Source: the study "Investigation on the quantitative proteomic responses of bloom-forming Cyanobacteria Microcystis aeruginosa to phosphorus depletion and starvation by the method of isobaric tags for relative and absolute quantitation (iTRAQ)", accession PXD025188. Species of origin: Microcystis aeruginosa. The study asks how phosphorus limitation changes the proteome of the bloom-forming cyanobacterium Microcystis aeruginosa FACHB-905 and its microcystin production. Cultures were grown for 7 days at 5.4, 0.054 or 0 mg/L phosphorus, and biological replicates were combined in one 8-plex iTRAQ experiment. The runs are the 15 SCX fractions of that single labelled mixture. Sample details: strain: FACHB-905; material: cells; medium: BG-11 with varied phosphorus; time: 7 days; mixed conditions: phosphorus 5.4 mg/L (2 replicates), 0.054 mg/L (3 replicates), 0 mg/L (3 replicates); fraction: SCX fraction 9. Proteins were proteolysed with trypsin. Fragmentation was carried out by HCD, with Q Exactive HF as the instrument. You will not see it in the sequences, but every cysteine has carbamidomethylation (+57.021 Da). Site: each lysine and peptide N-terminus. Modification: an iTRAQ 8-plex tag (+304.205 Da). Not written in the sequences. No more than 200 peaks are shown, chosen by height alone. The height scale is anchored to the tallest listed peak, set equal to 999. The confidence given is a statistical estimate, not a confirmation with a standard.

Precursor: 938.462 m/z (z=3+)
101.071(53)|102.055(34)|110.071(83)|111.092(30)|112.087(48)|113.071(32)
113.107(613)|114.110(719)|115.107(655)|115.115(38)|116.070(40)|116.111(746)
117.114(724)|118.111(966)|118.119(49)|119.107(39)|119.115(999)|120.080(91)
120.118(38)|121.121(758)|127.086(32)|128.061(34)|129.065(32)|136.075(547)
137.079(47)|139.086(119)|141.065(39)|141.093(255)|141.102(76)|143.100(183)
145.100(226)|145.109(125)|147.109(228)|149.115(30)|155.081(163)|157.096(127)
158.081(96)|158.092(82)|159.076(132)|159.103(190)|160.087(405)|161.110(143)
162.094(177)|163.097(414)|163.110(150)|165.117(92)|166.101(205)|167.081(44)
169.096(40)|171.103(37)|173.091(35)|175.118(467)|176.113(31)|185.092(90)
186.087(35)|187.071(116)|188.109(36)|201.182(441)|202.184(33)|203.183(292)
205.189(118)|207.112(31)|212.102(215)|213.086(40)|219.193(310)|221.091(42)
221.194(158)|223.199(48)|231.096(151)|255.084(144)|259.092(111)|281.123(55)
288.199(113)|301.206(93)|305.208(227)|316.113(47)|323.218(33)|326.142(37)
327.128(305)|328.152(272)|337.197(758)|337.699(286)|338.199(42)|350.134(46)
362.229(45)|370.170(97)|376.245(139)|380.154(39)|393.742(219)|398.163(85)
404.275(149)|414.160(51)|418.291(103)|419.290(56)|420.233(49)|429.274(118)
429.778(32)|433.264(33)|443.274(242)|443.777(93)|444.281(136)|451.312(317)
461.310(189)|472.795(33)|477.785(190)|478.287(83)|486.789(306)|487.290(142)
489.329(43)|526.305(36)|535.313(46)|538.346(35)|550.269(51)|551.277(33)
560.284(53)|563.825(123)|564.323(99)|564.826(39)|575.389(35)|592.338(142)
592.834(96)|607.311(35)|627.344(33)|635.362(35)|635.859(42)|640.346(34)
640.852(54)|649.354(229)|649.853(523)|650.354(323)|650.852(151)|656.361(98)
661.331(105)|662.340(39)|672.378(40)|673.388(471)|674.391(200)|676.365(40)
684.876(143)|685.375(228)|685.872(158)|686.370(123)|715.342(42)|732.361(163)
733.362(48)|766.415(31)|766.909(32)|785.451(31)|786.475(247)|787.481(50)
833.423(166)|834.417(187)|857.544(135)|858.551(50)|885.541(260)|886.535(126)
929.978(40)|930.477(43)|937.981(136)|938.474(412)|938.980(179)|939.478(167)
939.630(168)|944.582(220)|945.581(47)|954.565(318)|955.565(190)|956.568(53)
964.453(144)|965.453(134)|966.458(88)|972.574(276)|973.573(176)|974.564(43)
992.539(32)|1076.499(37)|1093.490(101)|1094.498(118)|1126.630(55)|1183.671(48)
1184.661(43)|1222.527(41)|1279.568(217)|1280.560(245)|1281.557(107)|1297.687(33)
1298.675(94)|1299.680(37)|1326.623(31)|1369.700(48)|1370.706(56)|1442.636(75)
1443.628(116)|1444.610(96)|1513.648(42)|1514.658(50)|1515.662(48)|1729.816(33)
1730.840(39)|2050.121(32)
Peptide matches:
#1 RPDIVSPGGNAYGEEMTATCLRD [80%]
Precursor neutral mass: 2812.364 Da
Labelled peaks: 461.31 (b1 +R); 673.39 (b3 +PD); 337.20 (b3^2); 786.48 (b4 +I); 393.74 (b4^2); 885.54 (b5 +V); 443.27 (b5^2); 972.57 (b6 +S); 486.79 (b6^2); 535.31 (b7^2 +P); 1126.63 (b8 +G); 563.83 (b8^2); 1183.67 (b9 +G); 592.34 (b9^2); 1297.69 (b10 +N); 649.35 (b10^2); 684.88 (b11^2 +A); 766.42 (b12^2 +Y); 656.36 (b3-NH3); 954.57 (b6-H2O); 477.79 (b6-H2O^2); 526.31 (b7-H2O^2); 640.35 (b10-H2O^2); 640.85 (b10-NH3^2); 676.37 (b11-NH3^2); 857.54 (a5); 944.58 (a6); 212.10 (PGG internal); 316.11 (GEE internal); 326.14 (PGGN internal); 350.13 (YGE internal); 102.06 (Imm-E); 112.09 (Imm-R-NH3); 136.08 (Imm-Y); 305.21 (whole tag); 113.11 (reporter ion); 114.11 (reporter ion); 115.11 (reporter ion); 115.12 (reporter ion); 116.11 (reporter ion); 117.11 (reporter ion); 118.11 (reporter ion); 118.12 (reporter ion); 119.11 (reporter ion); 119.12 (reporter ion); 120.12 (reporter ion); 121.12 (reporter ion); 137.08 (Imm-Y+i); 337.70 (b3^2+i); 338.20 (b3^2+2i); 443.78 (b5^2+i); 478.29 (b6-H2O^2+i); 487.29 (b6^2+i); 564.32 (b8^2+i); 564.83 (b8^2+2i); 592.83 (b9^2+i); 674.39 (b3+i); 685.38 (b11^2+i); 685.87 (b11^2+2i); 686.37 (b11^2+3i); 787.48 (b4+i); 858.55 (a5+i); 945.58 (a6+i); 955.57 (b6-H2O+i); 956.57 (b6-H2O+2i); 973.57 (b6+i)